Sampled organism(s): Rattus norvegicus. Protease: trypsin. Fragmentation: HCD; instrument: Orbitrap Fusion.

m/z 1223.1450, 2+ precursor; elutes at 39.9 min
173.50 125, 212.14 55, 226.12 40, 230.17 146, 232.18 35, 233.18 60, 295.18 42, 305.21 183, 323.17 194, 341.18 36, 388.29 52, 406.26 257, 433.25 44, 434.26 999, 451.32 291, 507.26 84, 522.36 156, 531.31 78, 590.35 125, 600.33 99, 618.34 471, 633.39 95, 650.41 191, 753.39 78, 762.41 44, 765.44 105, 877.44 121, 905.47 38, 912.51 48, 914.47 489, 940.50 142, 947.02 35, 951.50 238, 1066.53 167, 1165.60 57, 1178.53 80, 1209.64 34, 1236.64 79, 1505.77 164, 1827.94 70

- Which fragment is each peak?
  451.32 is y1+ +K[TMTpro], 522.36 is y2+ +A, 650.41 is y3+ +Q, 765.44 is y4+ +D, 951.50 is y6+ +GE, 1066.53 is y7+ +D, 1165.60 is y8+ +V, 1236.64 is y9+ +A, 1505.77 is y12+ +PTA, 753.39 is y12++, 1827.94 is y15+ +PPQ, 914.47 is y15++, 434.26 is b1+ +[TMTpro]-E, 531.31 is b2+ +P, 618.34 is b3+ +S, 940.50 is b6+ +PPQ, 1209.64 is b9+ +PTA, 633.39 is y3-NH3+, 905.47 is y15-H2O++, 600.33 is b3-H2O+, 406.26 is a1+, 590.35 is a3+, 912.51 is a6+, 226.12 is internal PQ, 323.17 is internal PPQ, 341.18 is internal PTAA, 507.26 is internal PSPPQ, 305.21 is whole tag

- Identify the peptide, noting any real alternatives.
  [TMTpro]-EPSPPQPTAAVDGEDQAK[TMTpro] [99%]